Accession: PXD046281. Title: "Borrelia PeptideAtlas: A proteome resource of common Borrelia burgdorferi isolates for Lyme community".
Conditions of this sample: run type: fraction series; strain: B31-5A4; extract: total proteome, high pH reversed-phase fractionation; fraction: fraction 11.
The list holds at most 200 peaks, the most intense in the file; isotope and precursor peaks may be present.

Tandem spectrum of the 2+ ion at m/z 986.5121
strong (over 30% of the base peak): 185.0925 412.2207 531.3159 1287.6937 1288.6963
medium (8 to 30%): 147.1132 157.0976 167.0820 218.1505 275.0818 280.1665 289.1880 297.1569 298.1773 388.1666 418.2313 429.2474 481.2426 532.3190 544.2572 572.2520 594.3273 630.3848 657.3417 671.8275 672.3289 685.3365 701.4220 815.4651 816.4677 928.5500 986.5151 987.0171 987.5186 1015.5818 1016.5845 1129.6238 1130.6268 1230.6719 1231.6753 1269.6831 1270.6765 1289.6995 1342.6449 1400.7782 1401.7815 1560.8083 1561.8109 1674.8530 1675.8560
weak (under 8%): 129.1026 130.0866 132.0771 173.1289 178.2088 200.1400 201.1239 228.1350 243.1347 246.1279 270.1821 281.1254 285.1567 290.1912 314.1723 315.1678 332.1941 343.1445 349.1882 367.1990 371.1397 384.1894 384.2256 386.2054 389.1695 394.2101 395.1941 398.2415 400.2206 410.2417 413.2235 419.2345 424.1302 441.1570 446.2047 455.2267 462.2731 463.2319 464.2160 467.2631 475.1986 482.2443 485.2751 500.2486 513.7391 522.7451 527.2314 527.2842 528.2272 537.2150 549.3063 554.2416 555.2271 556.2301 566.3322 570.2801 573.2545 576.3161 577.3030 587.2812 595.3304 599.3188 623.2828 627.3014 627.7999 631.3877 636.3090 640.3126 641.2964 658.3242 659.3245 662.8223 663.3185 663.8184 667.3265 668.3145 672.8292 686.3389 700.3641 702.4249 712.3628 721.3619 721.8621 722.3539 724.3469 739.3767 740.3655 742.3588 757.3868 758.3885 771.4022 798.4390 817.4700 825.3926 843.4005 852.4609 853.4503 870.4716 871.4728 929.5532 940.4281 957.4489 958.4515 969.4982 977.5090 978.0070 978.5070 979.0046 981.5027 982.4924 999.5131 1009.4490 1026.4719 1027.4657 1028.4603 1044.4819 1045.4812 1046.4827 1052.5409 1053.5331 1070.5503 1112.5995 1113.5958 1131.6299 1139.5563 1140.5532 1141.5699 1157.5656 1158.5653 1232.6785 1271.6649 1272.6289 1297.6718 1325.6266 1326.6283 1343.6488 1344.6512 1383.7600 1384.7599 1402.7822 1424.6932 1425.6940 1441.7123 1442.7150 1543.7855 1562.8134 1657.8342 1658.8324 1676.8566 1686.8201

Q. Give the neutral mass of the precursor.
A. That works out to 1971.010 Da: (m/z − 1.00728) × 2.

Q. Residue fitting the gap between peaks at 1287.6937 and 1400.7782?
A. Difference 113.0845, in line with leucine or isoleucine (L/I) (residue mass 113.0841).

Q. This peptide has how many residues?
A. Its length is 19 residues.

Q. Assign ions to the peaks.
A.
147.1132	y1 +K
218.1505	y2 +A
289.1880	y3 +A
418.2313	y4 +E
531.3159	y5 +L
630.3848	y6 +V
701.4220	y7 +A
815.4651	y8 +N
928.5500	y9 +I
1015.5818	y10 +S
1129.6238	y11 +N
1230.6719	y12 +T
1287.6937	y13 +G
1400.7782	y14 +I
1560.8083	y15 +C(cam)
1674.8530	y16 +N
185.0925	b2 +PS
298.1773	b3 +I
412.2207	b4 +N
572.2520	b5 +C(cam)
685.3365	b6 +I
742.3588	b7 +G
843.4005	b8 +T
957.4489	b9 +N
1044.4819	b10 +S
1157.5656	b11 +I
1342.6449	b13 +NA
1441.7123	b14 +V
129.1026	y1-H2O
130.0866	y1-NH3
200.1400	y2-H2O
201.1239	y2-NH3
400.2206	y4-H2O
798.4390	y8-NH3
1112.5995	y11-NH3
1269.6831	y13-H2O
1270.6765	y13-NH3
1383.7600	y14-NH3
1543.7855	y15-NH3
1657.8342	y16-NH3
167.0820	b2-H2O
280.1665	b3-H2O
394.2101	b4-H2O
395.1941	b4-NH3
554.2416	b5-H2O
555.2271	b5-NH3
667.3265	b6-H2O
668.3145	b6-NH3
724.3469	b7-H2O
825.3926	b8-H2O
940.4281	b9-NH3
1026.4719	b10-H2O
1139.5563	b11-H2O
1325.6266	b13-NH3
1424.6932	b14-NH3
157.0976	a2
270.1821	a3
384.2256	a4
544.2572	a5
657.3417	a6
977.5090	p-H2O++
978.0070	p-NH3++
986.5151	p++
228.1350	IN internal
243.1347	LE internal
275.0818	NC(cam) internal
285.1567	NAV internal
297.1569	SIN-H2O internal
314.1723	LEA internal
315.1678	SIN internal
386.2054	IGTN internal
388.1666	INC(cam) internal
398.2415	INAV internal
475.1986	SINC(cam) internal
290.1912	y3 isotope
389.1695	INC(cam) internal isotope
413.2235	b4 isotope
419.2345	y4 isotope
532.3190	y5 isotope
556.2301	b5-NH3 isotope
573.2545	b5 isotope
631.3877	y6 isotope
686.3389	b6 isotope
702.4249	y7 isotope
816.4677	y8 isotope
817.4700	y8 2nd isotope
929.5532	y9 isotope
958.4515	b9 isotope
978.5070	p-NH3++ isotope
979.0046	p-NH3++ 2nd isotope
987.0171	p++ isotope
987.5186	p++ 2nd isotope
1016.5845	y10 isotope
1027.4657	b10-H2O isotope
1028.4603	b10-H2O 2nd isotope
1045.4812	b10 isotope
1046.4827	b10 2nd isotope
1113.5958	y11-NH3 isotope
1130.6268	y11 isotope
1131.6299	y11 2nd isotope
1140.5532	b11-H2O isotope
1141.5699	b11-H2O 2nd isotope
1158.5653	b11 isotope
1231.6753	y12 isotope
1232.6785	y12 2nd isotope
1271.6649	y13-NH3 isotope
1288.6963	y13 isotope
1289.6995	y13 2nd isotope
1326.6283	b13-NH3 isotope
1343.6488	b13 isotope
1344.6512	b13 2nd isotope
1384.7599	y14-NH3 isotope
1401.7815	y14 isotope
1402.7822	y14 2nd isotope
1425.6940	b14-NH3 isotope
1442.7150	b14 isotope
1561.8109	y15 isotope
1562.8134	y15 2nd isotope
1658.8324	y16-NH3 isotope
1675.8560	y16 isotope
1676.8566	y16 2nd isotope

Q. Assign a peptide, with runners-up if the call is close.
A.
- PSINC(cam)IGTNSINAVLEAAK, probability 0.99

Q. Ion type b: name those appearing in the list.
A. b2, b3, b4, b5, b6, b7, b8, b9, b10, b11, b13 and b14.

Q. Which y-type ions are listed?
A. y1, y2, y3, y4, y5, y6, y7, y8, y9, y10, y11, y12, y13, y14, y15 and y16.